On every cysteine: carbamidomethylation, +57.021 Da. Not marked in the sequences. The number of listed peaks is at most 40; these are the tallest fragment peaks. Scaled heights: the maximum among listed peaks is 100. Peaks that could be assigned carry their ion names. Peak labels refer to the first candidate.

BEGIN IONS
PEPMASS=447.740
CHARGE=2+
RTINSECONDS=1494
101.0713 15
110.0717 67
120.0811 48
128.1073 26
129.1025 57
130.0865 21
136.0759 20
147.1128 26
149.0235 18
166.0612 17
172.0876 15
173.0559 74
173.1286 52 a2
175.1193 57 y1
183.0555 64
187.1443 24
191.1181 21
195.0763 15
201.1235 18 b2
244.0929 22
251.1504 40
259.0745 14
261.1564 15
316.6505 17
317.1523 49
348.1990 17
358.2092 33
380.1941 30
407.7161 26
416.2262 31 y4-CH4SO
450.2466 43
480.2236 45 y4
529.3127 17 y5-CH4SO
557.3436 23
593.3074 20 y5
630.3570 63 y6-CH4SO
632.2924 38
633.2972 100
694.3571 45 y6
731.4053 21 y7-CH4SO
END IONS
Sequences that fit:
  VTTISM(ox)AR, 0.99
Molecular formula: C36H67N11O13S | Calculated mass: 893.4641 Da | Bonds covered: 4 of 7 | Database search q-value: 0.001 | Protein: Protein virilizer homolog (VIRMA, Q69YN4) | Species: Homo sapiens | Neutral mass: 893.465 Da | Order not shown by the fragments: V1-T2, S5-A7

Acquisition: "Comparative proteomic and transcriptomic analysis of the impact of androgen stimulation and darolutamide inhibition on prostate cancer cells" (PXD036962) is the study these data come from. The sample was sourced from Homo sapiens. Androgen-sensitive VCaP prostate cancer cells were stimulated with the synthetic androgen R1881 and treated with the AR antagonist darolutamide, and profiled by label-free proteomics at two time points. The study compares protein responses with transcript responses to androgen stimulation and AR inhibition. Sample details: strain: VCaP; material: prostate cancer cell line. The protein sample was treated with trypsin for digestion. The fragmentation method was HCD, and the measurements were made on Q Exactive Plus.